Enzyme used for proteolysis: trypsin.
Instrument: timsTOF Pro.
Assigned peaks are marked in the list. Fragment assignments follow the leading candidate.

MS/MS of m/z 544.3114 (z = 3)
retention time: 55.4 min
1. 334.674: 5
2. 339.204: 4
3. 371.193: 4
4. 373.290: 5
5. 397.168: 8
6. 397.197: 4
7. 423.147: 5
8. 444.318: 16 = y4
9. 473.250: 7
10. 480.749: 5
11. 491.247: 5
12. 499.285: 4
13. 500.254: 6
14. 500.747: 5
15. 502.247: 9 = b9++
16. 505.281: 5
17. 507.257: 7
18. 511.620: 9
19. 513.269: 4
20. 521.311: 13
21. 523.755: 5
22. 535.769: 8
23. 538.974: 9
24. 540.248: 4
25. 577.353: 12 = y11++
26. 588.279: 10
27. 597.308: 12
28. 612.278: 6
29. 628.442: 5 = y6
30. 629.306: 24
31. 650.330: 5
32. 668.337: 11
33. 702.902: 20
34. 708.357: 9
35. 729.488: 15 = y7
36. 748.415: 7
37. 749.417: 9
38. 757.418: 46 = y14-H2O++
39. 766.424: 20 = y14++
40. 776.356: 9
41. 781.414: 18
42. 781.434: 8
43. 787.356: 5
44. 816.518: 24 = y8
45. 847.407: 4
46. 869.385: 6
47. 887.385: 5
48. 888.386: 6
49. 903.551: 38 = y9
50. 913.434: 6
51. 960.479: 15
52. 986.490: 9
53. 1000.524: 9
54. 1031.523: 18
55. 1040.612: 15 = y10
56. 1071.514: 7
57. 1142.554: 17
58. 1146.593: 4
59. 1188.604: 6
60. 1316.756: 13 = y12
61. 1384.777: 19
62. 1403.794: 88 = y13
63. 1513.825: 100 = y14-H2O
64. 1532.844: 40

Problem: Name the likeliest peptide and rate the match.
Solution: VQSYLHSSTLAALIK (prob. 99%)

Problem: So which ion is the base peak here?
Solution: m/z 1513.825 is assigned as y14-H2O, that is, the last 14 residues (QSYLHSSTLAALIK), charge 1+ after loss of water.

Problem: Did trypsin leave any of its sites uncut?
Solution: Missed sites: 0.

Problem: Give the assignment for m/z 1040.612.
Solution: That peak, m/z 1040.612, is y10: the last 10 residues (HSSTLAALIK), charge 1+.